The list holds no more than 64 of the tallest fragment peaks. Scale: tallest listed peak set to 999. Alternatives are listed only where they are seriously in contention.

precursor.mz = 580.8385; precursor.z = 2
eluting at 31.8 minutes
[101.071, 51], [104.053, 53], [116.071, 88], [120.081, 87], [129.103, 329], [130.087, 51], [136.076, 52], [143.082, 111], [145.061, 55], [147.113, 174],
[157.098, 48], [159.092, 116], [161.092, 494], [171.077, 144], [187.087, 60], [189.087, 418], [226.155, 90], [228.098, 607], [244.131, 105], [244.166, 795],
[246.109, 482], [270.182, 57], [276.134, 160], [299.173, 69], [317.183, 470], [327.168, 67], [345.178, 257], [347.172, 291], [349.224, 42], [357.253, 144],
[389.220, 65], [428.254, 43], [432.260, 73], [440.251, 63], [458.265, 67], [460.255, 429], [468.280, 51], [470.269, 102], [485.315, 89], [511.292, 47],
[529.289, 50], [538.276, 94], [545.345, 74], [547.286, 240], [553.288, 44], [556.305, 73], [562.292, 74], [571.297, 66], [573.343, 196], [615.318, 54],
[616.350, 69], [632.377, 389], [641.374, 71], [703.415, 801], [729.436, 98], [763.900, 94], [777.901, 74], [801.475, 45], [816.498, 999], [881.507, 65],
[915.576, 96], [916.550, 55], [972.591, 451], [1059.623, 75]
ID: TSGVLAFQIPK
Match confidence: secure
Other contenders: none close
Monoisotopic mass: 1159.6601 Da
Mass error: +2.0 ppm
Protein match: DUF4352 domain-containing protein (MMP0181, Q6M0T7)
Position in protein: 139-149
Taxon: Methanococcus maripaludis
Observed mass: 1159.662 Da
Order taken from the database: none
Assigned peaks:
immonium Q	101.07
immonium F	120.08
y1-H2O+	129.10
y1-NH3+	130.09
int(SG)	145.06
y1+	147.11
int(GV)	157.10
a2+	161.09
b2-H2O+	171.08
b2+	189.09
y2-H2O+	226.16
b3-H2O+	228.10
int(SGV)	244.13
y2+	244.17
b3+	246.11
int(GVL)	270.18
int(FQ)	276.13
a4+	317.18
b4-H2O+	327.17
b4+	345.18
int(AFQ)	347.17
y3+	357.25
int(FQI)	389.22
b5-H2O+	440.25
b5+	458.27
int(LAFQ)	460.26
y4-NH3+	468.28
y4+	485.32
b6-H2O+	511.29
y5+	632.38
y6+	703.42
y7+	816.50
y8+	915.58
y9+	972.59
y10+	1059.62

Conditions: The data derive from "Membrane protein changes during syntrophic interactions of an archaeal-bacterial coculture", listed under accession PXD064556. The study covers Nitratidesulfovibrio vulgaris str. Hildenborough and Methanococcus maripaludis S2. Sample conditions: treatment: monoculture; material: whole cells; medium: CCMA medium, anaerobic, 37 °C; time: stationary phase. The proteins had been digested by trypsin. Recorded with HCD fragmentation (instrument: Orbitrap Exploris 480).